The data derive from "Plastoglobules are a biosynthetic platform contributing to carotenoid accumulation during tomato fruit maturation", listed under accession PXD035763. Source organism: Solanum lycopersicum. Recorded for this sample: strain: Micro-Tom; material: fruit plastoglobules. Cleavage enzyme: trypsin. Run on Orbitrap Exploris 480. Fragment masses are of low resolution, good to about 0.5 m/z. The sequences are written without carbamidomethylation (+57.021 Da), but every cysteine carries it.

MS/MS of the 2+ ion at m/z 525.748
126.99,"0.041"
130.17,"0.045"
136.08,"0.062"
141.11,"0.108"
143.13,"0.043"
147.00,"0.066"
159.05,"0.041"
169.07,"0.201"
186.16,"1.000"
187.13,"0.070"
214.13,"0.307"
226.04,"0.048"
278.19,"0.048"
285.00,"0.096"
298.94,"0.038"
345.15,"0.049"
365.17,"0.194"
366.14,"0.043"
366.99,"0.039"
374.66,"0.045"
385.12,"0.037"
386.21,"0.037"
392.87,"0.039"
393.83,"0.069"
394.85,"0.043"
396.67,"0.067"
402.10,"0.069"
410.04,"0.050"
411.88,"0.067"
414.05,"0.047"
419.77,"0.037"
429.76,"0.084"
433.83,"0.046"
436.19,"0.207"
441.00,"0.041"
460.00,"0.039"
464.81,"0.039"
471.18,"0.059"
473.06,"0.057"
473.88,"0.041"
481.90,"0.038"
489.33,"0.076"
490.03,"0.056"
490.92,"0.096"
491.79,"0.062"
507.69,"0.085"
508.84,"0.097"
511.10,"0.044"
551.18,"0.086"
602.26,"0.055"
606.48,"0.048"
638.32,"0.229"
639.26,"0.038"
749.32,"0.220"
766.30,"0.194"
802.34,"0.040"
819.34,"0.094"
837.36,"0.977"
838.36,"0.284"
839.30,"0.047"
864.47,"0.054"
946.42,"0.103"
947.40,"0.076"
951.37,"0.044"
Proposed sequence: NVAQSDASMK (very high)
Modified residues: none
Matched intensity: 60%
Bond coverage: 8 of 9
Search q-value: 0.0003
Taxon: Solanum lycopersicum
Measured neutral mass: 1049.481 Da
Residues whose order the peaks leave open: N1-V2
Peak identities: 147.00 (y(1)), 186.16 (a(2)), 214.13 (b(2)), 278.19 (y(2)), 285.00 (b(3)), 365.17 (y(3)), 366.14 (y(3) iso1), 385.12 (a(4)), 436.19 (y(4)), 551.18 (y(5)), 638.32 (y(6)), 639.26 (y(6) iso1), 749.32 (y(7)-NH3), 766.30 (y(7)), 819.34 (y(8)-H2O), 837.36 (y(8)), 838.36 (y(8) iso1)